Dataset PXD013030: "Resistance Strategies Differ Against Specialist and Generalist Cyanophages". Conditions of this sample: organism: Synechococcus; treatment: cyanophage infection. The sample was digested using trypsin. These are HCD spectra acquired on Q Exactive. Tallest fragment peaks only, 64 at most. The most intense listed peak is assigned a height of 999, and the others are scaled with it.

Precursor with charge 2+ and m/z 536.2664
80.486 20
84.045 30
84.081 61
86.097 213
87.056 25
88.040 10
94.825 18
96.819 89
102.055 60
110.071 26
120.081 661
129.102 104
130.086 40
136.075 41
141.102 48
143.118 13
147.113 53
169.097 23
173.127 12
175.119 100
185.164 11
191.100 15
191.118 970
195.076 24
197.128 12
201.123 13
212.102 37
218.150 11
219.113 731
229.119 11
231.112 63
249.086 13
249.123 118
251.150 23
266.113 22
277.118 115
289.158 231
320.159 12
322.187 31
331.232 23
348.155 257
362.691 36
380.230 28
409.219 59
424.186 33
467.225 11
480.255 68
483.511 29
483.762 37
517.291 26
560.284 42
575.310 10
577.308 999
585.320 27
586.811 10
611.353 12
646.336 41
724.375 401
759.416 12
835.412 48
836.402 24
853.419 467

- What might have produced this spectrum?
  AFEFPASFR [0.99]

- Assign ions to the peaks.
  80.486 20 unknown
84.045 30 imm. E-H2O
84.081 61 unknown
86.097 213 unknown
87.056 25 unknown
88.040 10 unknown
94.825 18 unknown
96.819 89 unknown
102.055 60 imm. E
110.071 26 unknown
120.081 661 imm. F
129.102 104 unknown
130.086 40 unknown
136.075 41 unknown
141.102 48 internal PA-CO
143.118 13 unknown
147.113 53 unknown
169.097 23 internal PA
173.127 12 unknown
175.119 100 y1
185.164 11 unknown
191.100 15 unknown
191.118 970 a2
195.076 24 unknown
197.128 12 unknown
201.123 13 unknown
212.102 37 unknown
218.150 11 unknown
219.113 731 b2
229.119 11 unknown
231.112 63 unknown
249.086 13 unknown
249.123 118 internal FE-CO
251.150 23 unknown
266.113 22 unknown
277.118 115 internal FE
289.158 231 y5^2
320.159 12 a3
322.187 31 y2
331.232 23 unknown
348.155 257 b3
362.691 36 y6^2
380.230 28 unknown
409.219 59 y3
424.186 33 internal FEF
467.225 11 unknown
480.255 68 y4
483.511 29 unknown
483.762 37 unknown
517.291 26 unknown
560.284 42 y5-NH3
575.310 10 unknown
577.308 999 y5
585.320 27 unknown
586.811 10 unknown
611.353 12 unknown
646.336 41 unknown
724.375 401 y6
759.416 12 unknown
835.412 48 y7-H2O
836.402 24 unknown
853.419 467 y7

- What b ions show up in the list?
  b2 and b3.

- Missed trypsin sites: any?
  Count: 0.

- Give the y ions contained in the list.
  y1, y2, y3, y4, y5, y6 and y7.